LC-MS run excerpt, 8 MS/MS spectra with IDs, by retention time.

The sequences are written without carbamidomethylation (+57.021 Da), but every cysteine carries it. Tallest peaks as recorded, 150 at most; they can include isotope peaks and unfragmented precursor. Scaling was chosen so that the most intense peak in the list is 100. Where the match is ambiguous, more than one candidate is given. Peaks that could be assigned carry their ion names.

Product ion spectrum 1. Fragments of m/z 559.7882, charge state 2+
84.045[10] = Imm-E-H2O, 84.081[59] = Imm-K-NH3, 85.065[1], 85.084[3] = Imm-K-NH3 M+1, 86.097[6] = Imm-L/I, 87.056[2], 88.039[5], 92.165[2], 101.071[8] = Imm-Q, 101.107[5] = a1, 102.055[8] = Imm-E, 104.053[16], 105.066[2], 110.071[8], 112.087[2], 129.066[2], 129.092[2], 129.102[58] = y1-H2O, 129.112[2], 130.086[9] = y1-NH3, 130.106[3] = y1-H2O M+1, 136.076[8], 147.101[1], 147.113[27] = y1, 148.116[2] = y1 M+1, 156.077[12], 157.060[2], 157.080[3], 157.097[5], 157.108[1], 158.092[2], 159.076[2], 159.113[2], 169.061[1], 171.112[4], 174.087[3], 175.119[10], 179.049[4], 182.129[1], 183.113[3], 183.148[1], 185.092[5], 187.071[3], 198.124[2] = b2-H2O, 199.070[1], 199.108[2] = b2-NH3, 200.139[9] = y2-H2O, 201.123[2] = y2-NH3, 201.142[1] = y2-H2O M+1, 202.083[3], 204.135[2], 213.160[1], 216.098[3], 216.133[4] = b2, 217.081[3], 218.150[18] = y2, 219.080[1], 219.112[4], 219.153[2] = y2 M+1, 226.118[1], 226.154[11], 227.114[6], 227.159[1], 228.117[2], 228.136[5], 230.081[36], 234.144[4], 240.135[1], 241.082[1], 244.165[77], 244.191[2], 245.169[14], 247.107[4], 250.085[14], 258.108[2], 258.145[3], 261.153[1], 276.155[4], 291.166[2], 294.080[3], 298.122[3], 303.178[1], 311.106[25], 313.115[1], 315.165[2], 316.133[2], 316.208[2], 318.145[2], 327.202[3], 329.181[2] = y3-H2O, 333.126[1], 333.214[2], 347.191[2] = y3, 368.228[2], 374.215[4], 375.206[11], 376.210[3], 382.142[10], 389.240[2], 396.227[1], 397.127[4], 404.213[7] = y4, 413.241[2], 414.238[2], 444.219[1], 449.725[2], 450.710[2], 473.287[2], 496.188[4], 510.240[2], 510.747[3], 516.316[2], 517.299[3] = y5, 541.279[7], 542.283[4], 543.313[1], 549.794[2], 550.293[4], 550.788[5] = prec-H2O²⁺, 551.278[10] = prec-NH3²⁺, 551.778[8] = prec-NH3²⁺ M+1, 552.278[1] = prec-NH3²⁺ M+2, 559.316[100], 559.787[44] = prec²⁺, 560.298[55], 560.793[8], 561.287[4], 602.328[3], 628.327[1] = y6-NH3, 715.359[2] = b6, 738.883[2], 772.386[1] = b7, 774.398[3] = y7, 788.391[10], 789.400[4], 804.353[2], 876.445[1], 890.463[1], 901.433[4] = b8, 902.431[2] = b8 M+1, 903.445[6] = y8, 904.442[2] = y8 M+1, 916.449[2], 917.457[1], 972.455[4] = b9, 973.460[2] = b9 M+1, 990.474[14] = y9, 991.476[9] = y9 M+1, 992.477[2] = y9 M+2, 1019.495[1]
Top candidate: KSEEQIGEAK
Posterior probability: 0.99
Could also be: none
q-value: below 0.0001 | Neutral mass: 1117.562 Da | Order not shown by the fragments: E4-Q5

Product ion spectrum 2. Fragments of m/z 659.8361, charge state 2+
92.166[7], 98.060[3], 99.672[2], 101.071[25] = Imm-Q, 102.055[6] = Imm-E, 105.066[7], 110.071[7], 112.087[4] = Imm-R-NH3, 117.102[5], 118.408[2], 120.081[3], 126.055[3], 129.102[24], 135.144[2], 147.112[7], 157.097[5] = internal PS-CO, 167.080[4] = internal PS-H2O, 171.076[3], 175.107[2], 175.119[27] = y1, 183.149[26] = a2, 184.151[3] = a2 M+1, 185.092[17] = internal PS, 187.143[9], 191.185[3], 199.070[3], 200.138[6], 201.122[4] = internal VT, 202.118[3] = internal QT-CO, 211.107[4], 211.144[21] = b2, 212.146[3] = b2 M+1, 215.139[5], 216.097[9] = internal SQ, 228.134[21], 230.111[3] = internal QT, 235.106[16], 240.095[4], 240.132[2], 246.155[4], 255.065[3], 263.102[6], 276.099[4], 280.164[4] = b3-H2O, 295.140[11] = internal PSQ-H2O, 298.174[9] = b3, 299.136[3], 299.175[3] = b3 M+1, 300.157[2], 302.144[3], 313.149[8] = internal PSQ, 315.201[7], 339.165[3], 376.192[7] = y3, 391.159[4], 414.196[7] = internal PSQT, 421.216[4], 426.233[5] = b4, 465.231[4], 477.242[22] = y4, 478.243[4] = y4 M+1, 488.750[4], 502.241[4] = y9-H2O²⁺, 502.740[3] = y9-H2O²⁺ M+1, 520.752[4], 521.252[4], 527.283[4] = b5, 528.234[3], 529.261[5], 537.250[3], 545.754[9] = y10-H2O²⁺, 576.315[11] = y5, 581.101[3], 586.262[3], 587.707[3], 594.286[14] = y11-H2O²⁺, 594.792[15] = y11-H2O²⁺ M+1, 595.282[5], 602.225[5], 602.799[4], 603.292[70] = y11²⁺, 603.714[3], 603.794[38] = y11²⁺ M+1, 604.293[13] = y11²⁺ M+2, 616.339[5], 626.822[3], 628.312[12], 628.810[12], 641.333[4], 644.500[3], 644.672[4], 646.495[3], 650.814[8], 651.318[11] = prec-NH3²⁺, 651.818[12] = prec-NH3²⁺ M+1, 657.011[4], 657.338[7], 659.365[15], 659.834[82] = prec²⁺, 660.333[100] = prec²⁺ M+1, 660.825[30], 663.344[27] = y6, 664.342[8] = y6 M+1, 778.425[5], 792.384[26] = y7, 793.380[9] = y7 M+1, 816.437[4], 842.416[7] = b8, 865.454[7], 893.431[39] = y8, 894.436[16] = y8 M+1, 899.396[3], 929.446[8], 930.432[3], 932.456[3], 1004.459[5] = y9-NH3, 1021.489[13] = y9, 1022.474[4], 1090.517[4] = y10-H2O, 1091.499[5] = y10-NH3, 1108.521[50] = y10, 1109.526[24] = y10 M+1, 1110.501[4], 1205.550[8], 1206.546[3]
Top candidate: LPSQTESVTSNR
Posterior probability: 0.99
Could also be: none
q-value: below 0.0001 | Neutral mass: 1317.658 Da | Order not shown by the fragments: S10-N11

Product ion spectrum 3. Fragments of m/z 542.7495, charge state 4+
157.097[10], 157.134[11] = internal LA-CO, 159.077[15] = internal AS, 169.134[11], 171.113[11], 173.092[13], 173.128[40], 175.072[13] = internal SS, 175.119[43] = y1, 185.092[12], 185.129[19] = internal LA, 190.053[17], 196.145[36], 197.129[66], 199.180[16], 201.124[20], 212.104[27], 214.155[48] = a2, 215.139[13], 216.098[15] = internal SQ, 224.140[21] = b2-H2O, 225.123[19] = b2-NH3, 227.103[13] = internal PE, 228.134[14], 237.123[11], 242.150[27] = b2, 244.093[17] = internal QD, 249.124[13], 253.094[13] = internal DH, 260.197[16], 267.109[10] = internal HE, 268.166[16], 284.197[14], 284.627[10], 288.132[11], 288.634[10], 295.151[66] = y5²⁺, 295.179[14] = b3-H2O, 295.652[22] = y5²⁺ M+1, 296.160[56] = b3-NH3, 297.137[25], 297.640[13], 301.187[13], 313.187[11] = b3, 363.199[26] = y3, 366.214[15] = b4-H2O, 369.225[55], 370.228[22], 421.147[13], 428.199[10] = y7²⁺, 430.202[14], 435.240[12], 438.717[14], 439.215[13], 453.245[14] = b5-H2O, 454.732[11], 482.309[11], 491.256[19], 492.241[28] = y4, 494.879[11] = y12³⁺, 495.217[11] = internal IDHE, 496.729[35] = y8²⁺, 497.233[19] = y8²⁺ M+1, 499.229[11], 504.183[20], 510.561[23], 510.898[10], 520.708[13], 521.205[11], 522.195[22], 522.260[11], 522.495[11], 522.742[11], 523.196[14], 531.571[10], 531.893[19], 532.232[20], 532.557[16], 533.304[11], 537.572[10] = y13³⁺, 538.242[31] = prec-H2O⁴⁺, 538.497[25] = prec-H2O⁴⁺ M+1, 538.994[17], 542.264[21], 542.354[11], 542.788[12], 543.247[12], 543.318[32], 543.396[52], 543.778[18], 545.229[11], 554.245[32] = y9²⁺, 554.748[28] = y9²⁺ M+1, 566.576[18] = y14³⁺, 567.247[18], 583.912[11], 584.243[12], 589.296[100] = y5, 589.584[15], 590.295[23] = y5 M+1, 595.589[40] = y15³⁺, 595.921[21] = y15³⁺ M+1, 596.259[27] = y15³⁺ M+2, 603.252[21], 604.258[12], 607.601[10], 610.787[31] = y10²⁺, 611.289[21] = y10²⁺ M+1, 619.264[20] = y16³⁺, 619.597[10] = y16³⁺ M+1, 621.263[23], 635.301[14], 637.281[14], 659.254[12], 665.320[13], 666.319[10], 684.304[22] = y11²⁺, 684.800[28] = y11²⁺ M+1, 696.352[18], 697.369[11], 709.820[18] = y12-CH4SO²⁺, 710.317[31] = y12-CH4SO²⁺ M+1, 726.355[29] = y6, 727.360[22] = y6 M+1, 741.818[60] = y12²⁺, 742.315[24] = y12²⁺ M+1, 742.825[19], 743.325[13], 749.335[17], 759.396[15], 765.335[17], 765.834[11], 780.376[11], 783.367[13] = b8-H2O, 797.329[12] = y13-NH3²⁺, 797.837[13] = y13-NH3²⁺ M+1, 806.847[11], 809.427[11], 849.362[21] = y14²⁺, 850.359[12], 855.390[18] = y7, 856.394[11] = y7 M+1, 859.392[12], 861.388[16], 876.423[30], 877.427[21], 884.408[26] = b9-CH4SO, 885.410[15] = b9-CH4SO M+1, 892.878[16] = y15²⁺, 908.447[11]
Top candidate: QLAASSQDM[+15.9949]IDHEHPESTR
Posterior probability: 0.99
Could also be: none
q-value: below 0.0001 | Neutral mass: 2166.969 Da | Order not shown by the fragments: Q1-L2, S17-T18

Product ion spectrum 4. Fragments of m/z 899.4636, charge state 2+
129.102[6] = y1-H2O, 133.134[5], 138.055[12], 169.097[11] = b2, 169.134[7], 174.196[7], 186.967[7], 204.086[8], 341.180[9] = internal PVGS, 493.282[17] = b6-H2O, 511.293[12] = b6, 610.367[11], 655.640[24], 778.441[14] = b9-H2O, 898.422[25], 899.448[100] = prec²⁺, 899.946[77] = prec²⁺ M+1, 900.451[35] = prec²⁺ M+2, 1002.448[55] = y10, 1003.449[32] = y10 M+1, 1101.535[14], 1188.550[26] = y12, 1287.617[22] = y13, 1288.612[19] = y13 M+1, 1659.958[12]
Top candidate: APVGSVVSVPSHSSASSDK
Posterior probability: 0.90
Could also be: none
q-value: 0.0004 | Neutral mass: 1796.913 Da | Order not shown by the fragments: A1-P2, V3-V6, S8-V9, P10-K19

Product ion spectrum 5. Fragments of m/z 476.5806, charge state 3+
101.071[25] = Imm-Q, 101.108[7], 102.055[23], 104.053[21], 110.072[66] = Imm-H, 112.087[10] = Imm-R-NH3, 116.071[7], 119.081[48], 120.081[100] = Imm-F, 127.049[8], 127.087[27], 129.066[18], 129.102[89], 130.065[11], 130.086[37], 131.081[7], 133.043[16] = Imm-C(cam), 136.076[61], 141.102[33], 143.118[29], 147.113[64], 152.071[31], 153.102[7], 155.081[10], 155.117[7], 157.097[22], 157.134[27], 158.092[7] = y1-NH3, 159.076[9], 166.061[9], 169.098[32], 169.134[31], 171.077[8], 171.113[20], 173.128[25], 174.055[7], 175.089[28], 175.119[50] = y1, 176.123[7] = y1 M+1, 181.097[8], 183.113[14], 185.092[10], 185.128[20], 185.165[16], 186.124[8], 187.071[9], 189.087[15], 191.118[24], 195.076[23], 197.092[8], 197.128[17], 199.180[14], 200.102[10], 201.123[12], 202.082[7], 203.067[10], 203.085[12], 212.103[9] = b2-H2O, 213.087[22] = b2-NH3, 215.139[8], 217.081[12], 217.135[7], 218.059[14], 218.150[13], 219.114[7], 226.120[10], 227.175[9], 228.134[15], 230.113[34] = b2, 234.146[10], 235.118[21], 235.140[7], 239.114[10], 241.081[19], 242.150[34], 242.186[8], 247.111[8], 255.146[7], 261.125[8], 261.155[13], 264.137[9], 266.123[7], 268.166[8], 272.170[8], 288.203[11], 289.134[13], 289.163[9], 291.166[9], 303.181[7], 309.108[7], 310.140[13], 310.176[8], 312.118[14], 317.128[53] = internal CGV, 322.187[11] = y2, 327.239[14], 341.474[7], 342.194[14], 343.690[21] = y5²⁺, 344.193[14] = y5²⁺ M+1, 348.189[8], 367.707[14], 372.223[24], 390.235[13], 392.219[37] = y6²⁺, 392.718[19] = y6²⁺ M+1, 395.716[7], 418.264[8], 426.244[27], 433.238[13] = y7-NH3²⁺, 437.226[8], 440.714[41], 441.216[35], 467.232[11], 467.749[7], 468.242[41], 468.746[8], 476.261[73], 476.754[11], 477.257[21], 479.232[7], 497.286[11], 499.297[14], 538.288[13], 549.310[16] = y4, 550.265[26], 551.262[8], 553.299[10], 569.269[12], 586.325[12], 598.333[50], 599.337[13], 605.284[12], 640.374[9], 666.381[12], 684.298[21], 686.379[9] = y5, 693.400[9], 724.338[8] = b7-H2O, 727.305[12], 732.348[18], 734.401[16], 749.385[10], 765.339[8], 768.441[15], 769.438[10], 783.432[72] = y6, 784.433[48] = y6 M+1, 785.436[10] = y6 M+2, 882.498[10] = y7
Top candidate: TQCGVVPHQVFR
Posterior probability: 0.99
Could also be: none
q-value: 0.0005 | Neutral mass: 1426.720 Da | Order not shown by the fragments: T1-Q2, C3-V5, Q9-V10

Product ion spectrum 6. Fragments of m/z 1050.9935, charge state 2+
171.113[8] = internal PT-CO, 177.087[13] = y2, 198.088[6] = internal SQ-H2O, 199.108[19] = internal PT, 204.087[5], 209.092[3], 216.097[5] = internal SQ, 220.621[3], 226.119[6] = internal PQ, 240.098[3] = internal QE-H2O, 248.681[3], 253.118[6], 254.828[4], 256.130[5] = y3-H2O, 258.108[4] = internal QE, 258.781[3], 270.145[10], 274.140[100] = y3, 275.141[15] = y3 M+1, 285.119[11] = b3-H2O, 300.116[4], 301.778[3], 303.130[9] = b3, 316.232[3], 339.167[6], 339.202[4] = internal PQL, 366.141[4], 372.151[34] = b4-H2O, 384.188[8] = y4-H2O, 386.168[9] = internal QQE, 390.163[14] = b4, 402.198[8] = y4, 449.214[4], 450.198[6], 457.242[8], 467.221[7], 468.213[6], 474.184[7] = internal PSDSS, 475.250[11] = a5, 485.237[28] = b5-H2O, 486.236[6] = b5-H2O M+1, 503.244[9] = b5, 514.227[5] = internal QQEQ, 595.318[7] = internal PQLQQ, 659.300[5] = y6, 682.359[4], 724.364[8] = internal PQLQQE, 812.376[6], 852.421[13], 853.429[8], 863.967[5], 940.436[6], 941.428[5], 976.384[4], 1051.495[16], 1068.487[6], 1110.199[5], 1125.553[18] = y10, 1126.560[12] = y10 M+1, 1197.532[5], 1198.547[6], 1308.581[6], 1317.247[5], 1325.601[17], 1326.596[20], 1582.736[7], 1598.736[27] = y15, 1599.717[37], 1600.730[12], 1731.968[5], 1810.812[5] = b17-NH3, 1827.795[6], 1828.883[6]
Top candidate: SSQSLPSDSSPQLQQEQPTG
Posterior probability: 0.90
Could also be: none
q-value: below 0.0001 | Neutral mass: 2099.972 Da | Order not shown by the fragments: S1-Q3, P6-S10, P11-Q14, Q15-E16, T19-G20

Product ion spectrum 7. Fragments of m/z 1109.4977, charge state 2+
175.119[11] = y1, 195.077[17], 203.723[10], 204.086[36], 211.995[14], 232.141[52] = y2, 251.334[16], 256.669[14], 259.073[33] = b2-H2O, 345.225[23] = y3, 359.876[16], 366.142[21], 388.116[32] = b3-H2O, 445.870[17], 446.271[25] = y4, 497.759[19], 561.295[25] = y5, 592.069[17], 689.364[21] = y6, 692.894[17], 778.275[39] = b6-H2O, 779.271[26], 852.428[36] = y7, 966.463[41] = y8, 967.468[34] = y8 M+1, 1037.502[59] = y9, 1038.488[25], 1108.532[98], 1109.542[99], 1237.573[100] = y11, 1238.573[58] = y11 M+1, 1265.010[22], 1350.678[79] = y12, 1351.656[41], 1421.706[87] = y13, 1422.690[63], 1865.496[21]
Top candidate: EM[+15.9949]EENFALEAANYQDTIGR selected as M+1
Posterior probability: 0.90
Could also be: none
Neutral mass: 2216.981 Da (M+1 peak) | Order not shown by the fragments: E1-F6, E9-A10

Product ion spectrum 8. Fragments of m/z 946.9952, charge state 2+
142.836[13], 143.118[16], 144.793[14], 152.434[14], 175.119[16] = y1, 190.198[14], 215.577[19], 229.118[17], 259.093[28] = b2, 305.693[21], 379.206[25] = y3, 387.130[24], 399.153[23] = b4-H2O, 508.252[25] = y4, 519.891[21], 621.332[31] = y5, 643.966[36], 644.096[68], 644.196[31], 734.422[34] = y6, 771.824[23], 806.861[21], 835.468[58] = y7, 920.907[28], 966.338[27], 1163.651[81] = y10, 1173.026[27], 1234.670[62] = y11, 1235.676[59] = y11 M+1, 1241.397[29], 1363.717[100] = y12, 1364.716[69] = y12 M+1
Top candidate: EETGIEASQLTIIEGFR
Posterior probability: 0.99
Could also be: none
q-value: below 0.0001 | Neutral mass: 1891.976 Da | Order not shown by the fragments: T3-I5, S8-L10, G15-F16

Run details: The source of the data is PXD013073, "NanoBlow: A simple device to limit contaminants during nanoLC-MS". The analysed material came from Mus musculus. Experimental condition: material: brain tryptic digest; dose: 100 ng peptide injected. The protease used was trypsin. Tandem mass spectra were obtained on Q Exactive by means of HCD fragmentation.